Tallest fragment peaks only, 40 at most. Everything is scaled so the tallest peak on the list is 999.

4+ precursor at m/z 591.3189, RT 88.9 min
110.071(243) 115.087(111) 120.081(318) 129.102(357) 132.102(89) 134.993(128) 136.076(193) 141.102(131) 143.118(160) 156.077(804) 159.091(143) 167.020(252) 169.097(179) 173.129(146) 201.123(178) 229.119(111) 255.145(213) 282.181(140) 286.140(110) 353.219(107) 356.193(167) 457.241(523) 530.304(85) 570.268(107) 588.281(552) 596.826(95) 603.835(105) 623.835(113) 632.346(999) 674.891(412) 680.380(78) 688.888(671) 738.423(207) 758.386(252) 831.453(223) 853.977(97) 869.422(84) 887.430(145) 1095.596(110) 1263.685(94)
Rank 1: APLAKVIHDNFGIVEGLMTTVH (0.99)
PTMs: none
Molecular formula: C107H172N28O30S
Theoretical neutral mass: 2361.2515 Da
Precursor error: -2.1 ppm
Backbone bonds with an ion: 15 of 21
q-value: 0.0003
Source protein: Glyceraldehyde-3-phosphate dehydrogenase (GAPDH, P04406)
Organism: Homo sapiens
Identified fragments:
110.071: Imm-H
120.081: Imm-F
141.102: a(2)+
156.077: y(1)+
169.097: b(2)+
173.129: TV-CO internal
201.123: TV internal
229.119: VE internal
255.145: y(2)+
282.181: b(3)+
286.140: VEG internal
353.219: b(4)+
356.193: y(3)+
457.241: y(4)+
530.304: b(10)++
570.268: y(5)-H2O+
588.281: y(5)+
603.835: b(11)++
623.835: b(12)-NH3++
632.346: b(12)++
680.380: b(13)-NH3++
688.888: b(13)++
738.423: b(14)++
758.386: y(7)+
831.453: b(16)++
869.422: y(8)-H2O+
887.430: y(8)+
1095.596: b(21)-NH3++
1263.685: b(12)+

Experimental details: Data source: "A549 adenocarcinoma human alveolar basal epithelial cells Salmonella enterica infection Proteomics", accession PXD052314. Species in the dataset: Escherichia coli and Homo sapiens. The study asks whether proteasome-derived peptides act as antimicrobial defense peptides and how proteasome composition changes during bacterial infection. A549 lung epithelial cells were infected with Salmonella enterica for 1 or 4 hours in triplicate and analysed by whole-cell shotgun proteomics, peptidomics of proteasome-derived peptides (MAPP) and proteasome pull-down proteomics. The peptides were not produced by a protease digestion step. MS2 spectra: HCD, acquired on Orbitrap Exploris 480.